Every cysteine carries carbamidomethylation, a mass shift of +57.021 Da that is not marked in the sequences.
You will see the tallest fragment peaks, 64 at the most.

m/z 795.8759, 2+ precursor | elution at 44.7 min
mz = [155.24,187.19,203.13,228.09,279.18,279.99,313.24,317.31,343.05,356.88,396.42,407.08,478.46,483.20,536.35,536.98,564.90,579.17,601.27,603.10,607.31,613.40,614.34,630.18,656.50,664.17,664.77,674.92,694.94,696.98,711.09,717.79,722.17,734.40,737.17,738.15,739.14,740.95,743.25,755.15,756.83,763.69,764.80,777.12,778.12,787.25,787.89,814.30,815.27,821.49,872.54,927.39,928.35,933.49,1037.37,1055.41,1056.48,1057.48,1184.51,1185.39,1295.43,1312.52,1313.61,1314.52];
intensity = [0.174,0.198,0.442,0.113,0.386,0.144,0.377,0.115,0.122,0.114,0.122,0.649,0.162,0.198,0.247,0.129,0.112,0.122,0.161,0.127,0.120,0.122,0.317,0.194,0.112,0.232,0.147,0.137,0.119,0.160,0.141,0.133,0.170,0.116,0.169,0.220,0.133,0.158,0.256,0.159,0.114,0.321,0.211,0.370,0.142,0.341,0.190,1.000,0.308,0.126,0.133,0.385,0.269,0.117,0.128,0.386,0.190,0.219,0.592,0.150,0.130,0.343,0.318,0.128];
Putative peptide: M(ox)MQEQLAEMAVSAK(+8)
Estimated probability: 65%
Alternative assignments: MM(ox)QEQLAEMAVSAK(+8) (35%)
The doubt is over which residue is modified.
Species: Sus scrofa
Assignments for the first candidate: 155.24 y1 | 279.18 b2 | 313.24 y3 | 407.08 b3 | 483.20 y5 | 614.34 y6 | 664.17 b5 | 722.17 y13^2 | 743.25 y7 | 777.12 b6 | 778.12 b6+i | 787.25 prec-H2O^2 | 814.30 y8 | 815.27 y8+i | 927.39 y9 | 928.35 y9+i | 1037.37 y10-H2O | 1055.41 y10 | 1056.48 y10+i | 1184.51 y11 | 1185.39 y11+i | 1312.52 y12 | 1313.61 y12+i

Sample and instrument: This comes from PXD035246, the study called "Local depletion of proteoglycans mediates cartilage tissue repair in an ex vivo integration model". Origin (species): Sus scrofa domesticus. Explants homogenized in Tris with inhibitors, reduced with DTT, alkylated with iodoacetamide, GuHCl resuspension, trypsin digestion, C18 SPE; nanoLC on 50 cm EASY-Spray C18, 60 min gradient, Orbitrap Fusion Lumos DDA with CID ion-trap MS2. The enzyme used for digestion was trypsin. Fragment spectra were generated by HCD and measured on Orbitrap Fusion Lumos. Fragment tolerance: 0.5 m/z.